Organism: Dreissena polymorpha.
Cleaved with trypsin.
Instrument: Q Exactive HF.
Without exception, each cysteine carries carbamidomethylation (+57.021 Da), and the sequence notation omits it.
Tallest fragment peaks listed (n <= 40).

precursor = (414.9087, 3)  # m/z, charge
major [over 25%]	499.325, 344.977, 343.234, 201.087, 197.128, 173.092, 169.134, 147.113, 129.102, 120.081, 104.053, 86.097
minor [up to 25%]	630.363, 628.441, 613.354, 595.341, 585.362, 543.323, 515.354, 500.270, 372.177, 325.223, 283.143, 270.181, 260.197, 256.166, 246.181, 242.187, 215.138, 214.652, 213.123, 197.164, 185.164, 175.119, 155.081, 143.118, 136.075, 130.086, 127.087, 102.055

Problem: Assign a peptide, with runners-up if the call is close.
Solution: KIEELMGVPVK [99%]

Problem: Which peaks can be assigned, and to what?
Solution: 86.10 [imm L/I], 343.23 [y3], 129.10 [y1-H2O], 147.11 [y1], 104.05 [imm M], 169.13 [internal VP-CO], 197.13 [internal VP], 499.33 [y5], 130.09 [y1-NH3], 102.06 [imm E], 613.35 [b5], 585.36 [a5], 500.27 [b4], 372.18 [internal IEE], 630.36 [y6], 246.18 [y2], 595.34 [b5-H2O], 242.19 [b2], 325.22 [y3-H2O]

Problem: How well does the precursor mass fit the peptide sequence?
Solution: Theoretical m/z 414.9091; mass error -0.9 ppm.

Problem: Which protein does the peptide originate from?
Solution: Adenylosuccinate synthetase (DPMN_101528, A0A9D4R8E1), residues 458 to 468.